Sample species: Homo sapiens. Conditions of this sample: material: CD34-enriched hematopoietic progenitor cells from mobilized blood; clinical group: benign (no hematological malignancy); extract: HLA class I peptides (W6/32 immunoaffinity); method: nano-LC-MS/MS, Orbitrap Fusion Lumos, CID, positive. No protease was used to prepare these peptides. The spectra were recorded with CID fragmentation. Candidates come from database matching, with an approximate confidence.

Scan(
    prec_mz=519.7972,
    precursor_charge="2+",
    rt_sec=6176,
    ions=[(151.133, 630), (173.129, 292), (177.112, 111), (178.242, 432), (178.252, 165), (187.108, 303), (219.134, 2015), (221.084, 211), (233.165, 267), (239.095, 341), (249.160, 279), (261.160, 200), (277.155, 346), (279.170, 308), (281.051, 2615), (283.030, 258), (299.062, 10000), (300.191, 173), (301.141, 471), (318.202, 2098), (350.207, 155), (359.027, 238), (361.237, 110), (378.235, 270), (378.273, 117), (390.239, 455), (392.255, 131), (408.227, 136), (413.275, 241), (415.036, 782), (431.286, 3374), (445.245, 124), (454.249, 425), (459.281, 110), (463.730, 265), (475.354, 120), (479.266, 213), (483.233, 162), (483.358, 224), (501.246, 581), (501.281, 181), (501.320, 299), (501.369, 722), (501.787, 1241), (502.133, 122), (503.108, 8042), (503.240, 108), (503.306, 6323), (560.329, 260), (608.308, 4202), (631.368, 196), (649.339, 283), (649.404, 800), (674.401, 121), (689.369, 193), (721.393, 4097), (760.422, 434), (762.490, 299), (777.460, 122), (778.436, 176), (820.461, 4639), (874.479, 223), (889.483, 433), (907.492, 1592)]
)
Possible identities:
#1 FLFAEIVSI | 0.99
Mods: none; Precursor mass error: +0.1 ppm; Cleavages seen: 7 of 8; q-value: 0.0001; Source protein: T-cell surface glycoprotein CD3 gamma chain (CD3G, P09693); Protein positions: 118-126; Measured neutral mass: 1037.580 Da; Residues the ladder does not order: F1-L2
Interpreted peaks:
b7 820.461
b5 608.308
b6 721.393
y4 431.286
y3 318.202
y2 219.134
b8 907.492
y7-H2O 760.422
b8-H2O 889.483
a2 233.165
y5 560.329
y4-H2O 413.275
b4 479.266
b2 261.160
y6 631.368
y7 778.436
y3-H2O 300.191
b3 408.227